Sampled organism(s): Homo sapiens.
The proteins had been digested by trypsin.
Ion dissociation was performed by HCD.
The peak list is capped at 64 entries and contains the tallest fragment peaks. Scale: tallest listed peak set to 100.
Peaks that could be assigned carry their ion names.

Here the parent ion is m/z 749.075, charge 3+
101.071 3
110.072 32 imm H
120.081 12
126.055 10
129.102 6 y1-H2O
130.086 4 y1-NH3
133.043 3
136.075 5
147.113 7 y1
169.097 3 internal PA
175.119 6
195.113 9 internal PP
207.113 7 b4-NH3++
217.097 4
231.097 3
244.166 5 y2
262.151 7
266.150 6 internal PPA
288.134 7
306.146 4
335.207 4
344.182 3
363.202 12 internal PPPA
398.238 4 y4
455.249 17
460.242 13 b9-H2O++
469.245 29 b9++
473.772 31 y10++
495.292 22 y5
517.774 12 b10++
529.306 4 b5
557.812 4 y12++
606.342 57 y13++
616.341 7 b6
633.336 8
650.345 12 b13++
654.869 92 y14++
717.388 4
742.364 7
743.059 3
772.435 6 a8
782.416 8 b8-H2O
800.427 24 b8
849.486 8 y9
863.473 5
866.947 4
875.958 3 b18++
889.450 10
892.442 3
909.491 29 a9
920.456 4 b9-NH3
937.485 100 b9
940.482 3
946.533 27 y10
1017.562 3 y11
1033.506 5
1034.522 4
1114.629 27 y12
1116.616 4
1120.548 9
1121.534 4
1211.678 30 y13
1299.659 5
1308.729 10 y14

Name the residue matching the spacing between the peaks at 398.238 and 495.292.
A gap of 97.054 fits proline (P), residue mass 97.053.

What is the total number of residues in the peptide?
Residue count: 23.

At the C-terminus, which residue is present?
K, lysine.

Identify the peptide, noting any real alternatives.
RSSVVSPSHPPPAPPLGSPPGPK, confident, 99%